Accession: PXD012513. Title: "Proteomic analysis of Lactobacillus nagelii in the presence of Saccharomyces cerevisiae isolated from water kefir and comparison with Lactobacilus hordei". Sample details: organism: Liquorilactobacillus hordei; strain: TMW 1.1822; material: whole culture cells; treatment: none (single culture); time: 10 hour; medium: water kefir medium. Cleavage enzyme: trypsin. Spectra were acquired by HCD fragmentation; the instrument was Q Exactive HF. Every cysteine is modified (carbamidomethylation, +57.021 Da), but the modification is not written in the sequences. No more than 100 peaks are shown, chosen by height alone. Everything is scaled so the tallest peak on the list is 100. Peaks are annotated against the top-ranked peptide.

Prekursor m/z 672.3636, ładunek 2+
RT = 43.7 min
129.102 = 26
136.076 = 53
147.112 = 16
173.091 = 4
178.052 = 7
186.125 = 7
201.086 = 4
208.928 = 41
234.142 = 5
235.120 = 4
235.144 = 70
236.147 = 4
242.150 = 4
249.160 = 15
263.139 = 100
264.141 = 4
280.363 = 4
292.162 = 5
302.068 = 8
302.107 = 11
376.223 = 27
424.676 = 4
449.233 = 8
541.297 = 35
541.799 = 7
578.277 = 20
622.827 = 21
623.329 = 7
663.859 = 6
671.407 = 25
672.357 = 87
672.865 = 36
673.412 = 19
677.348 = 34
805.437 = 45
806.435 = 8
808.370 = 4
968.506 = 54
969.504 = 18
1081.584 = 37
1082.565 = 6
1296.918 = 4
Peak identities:
y1 +K 147.112
y2 +S 234.142
y4 +NT 449.233
y5 +E 578.277
y6 +V 677.348
y7 +K 805.437
y8 +Y 968.506
y9 +I 1081.584
y9(2+) 541.297
y10(2+) +Y 622.827
b2 +VY 263.139
b3 +I 376.223
y1-18 129.102
a2 235.144
int(YK) 292.162
imm Y 136.076
a2 iso1 236.147
b2 iso1 264.141
y9(2+) iso1 541.799
y10(2+) iso1 623.329
y7 iso1 806.435
y8 iso1 969.504
Interpretation: VYIYKVENTSK
Probability: 0.99
Also possible: -
PTMs: none
Molecular formula: C62H98N14O19
Theoretical neutral mass: 1342.7133 Da
Bond coverage: 9 of 10
Organism: Liquorilactobacillus hordei
Precursor neutral mass: 1342.713 Da